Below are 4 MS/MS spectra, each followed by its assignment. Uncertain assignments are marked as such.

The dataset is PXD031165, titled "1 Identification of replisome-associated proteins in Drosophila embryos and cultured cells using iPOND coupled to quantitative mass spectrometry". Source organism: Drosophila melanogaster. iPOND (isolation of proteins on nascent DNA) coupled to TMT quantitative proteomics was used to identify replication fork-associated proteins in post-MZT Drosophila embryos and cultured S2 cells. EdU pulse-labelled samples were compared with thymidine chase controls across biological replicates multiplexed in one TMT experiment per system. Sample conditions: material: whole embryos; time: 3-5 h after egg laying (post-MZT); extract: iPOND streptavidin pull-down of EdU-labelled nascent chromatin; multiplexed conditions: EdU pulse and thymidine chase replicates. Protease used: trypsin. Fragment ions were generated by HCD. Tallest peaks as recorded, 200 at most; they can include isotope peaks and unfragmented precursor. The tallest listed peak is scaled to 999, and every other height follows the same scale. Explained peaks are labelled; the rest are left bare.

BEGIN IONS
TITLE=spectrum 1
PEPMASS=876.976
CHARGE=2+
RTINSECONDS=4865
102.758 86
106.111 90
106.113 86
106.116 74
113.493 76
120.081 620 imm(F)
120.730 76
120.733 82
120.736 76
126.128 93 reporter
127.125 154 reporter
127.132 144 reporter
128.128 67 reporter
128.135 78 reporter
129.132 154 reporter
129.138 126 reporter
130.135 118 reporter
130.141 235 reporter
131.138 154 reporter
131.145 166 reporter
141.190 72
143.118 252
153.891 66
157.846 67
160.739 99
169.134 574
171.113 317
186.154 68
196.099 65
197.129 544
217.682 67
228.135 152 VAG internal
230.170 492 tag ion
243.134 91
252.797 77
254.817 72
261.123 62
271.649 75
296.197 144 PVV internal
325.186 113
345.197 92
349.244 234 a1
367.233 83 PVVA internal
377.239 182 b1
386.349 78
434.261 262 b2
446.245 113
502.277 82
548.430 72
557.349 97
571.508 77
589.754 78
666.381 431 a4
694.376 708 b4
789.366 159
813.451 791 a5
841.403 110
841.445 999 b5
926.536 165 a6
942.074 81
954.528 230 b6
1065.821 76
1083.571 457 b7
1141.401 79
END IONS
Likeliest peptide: (+229.16)-FGPYFIEPVVAGLD (confidence 60%)
Precursor neutral mass: 1751.937 Da

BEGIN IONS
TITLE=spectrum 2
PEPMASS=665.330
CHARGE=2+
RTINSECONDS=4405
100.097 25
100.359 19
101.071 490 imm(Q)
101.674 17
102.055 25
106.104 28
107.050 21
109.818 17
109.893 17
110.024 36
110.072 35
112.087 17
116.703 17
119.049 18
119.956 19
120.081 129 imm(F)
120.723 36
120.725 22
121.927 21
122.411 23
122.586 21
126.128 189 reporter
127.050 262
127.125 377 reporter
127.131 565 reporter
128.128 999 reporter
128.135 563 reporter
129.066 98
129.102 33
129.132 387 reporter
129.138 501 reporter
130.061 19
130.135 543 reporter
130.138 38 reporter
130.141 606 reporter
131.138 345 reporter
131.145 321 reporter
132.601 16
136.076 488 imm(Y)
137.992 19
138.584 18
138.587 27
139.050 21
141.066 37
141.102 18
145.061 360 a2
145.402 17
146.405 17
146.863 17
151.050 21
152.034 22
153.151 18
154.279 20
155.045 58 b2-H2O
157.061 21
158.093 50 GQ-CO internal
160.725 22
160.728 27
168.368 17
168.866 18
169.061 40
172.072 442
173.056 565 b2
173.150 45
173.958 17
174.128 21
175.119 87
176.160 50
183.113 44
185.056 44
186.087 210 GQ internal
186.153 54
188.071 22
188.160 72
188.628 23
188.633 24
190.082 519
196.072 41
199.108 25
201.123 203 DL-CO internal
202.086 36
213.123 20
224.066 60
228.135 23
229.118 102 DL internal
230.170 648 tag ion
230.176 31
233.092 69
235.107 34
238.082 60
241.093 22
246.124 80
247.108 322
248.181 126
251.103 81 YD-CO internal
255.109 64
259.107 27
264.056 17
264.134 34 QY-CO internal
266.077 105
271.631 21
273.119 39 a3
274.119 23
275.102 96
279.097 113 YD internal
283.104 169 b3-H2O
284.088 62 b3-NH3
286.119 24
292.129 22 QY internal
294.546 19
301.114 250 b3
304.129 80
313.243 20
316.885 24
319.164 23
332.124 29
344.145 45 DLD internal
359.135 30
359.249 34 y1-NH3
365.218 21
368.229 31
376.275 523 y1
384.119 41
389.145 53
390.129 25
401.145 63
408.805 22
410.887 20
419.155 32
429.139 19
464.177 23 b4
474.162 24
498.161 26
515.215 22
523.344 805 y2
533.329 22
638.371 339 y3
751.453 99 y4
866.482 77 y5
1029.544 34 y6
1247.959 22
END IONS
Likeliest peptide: DGQYDLDFK(+229.16) (confidence 99%)
Modified residues: a TMT 6/10/11-plex tag on K9
Matched intensity: 71%
Precursor neutral mass: 1328.645 Da

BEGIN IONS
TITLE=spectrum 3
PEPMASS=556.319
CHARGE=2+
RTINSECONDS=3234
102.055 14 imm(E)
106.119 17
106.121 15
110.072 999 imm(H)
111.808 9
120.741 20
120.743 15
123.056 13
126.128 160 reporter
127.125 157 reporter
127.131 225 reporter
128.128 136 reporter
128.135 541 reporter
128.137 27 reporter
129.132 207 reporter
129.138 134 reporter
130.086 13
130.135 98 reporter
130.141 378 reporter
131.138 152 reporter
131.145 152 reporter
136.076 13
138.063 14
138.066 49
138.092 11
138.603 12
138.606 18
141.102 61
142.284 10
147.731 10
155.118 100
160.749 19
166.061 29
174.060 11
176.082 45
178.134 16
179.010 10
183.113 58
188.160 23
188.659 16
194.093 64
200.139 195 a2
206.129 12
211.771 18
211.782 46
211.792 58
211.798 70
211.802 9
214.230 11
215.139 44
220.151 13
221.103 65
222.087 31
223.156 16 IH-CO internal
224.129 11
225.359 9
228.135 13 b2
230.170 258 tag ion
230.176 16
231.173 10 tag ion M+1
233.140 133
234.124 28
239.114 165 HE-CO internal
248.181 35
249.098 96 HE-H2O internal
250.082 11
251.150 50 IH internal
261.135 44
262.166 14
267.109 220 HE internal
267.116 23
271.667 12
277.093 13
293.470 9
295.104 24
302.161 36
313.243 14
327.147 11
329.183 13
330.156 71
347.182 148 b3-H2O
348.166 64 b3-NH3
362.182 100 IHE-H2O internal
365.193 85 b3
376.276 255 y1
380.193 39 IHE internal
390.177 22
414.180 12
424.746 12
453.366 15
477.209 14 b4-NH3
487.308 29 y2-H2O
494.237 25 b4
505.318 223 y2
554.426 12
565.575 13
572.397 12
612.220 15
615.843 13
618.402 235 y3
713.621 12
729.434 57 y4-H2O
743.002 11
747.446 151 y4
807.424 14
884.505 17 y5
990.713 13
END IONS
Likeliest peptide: NIHEIEK(+229.16) (confidence 95%)
Modified residues: a TMT 6/10/11-plex tag on K7
Matched intensity: 77%
Precursor neutral mass: 1110.623 Da

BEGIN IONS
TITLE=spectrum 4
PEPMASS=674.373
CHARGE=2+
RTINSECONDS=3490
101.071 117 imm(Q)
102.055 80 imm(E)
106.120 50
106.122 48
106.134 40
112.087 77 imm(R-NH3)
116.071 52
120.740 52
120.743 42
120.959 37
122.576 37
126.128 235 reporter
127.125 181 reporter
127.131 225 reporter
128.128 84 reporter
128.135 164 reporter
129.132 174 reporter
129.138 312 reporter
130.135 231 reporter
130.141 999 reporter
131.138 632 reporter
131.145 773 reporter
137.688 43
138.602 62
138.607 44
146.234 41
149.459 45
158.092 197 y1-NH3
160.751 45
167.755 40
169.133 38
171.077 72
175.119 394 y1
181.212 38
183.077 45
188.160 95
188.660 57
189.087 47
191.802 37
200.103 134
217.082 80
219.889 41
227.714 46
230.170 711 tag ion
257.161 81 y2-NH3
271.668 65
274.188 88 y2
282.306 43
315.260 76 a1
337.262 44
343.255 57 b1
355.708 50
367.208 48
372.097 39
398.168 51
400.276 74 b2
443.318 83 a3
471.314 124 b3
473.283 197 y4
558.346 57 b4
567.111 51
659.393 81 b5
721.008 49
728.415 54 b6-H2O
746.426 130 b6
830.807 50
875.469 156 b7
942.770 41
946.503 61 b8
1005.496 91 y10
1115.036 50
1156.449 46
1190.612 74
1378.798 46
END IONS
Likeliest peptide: (+229.16)-LGASTSEAQVR (confidence 99%)
Modified residues: a TMT 6/10/11-plex tag on the N-terminus
Matched intensity: 76%
Precursor neutral mass: 1346.731 Da